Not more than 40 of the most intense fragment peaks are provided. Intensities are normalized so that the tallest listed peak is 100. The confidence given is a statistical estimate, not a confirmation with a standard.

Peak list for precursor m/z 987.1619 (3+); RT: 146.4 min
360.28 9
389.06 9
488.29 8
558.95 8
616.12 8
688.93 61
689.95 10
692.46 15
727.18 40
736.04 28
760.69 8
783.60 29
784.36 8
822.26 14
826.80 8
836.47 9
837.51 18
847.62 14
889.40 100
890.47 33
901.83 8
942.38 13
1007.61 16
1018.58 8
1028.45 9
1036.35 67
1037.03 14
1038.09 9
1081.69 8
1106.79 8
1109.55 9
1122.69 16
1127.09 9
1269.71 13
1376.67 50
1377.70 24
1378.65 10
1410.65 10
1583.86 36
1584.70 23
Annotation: 360.28 y4 | 558.95 y11++ | 688.93 y13++ | 692.46 b10++ | 736.04 b11++ | 783.60 b12-H2O++ | 837.51 b5 | 889.40 y9 | 890.47 y9 isotope | 1007.61 b7 | 1036.35 b16++ | 1122.69 b8 | 1269.71 b9 | 1376.67 y13 | 1377.70 y13 isotope | 1583.86 b12 | 1584.70 b12 isotope
Potential peptides:
1) [TMT6plex]-LLSYMGLDFNSLPYQVPTSDEGGAR	fairly confident, 90%
PTMs: a TMT 6/10/11-plex tag on the N-terminus
Formula: C129[13C]4H204N31[15N]O42S
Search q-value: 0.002
Protein match: Calcium-binding and coiled-coil domain-containing protein 2 (CALCOCO2, Q13137)
Position in protein: 345-369
Species: Homo sapiens
Stretches of unproven order: L1-M5, G6-L7, P13-Y14, Q15-V16, P17-E21, G22-R25

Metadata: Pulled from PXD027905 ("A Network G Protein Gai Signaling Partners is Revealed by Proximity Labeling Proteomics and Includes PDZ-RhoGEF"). The biological source of the sample is Homo sapiens. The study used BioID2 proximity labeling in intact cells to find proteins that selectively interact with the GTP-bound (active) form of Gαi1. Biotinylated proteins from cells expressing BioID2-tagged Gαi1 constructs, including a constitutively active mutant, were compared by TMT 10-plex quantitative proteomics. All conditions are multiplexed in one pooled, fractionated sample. Protease for the digest: trypsin. MS2 spectra: CID, acquired on Orbitrap Fusion. Fragments were measured at unit resolution, so match them within 0.5 m/z.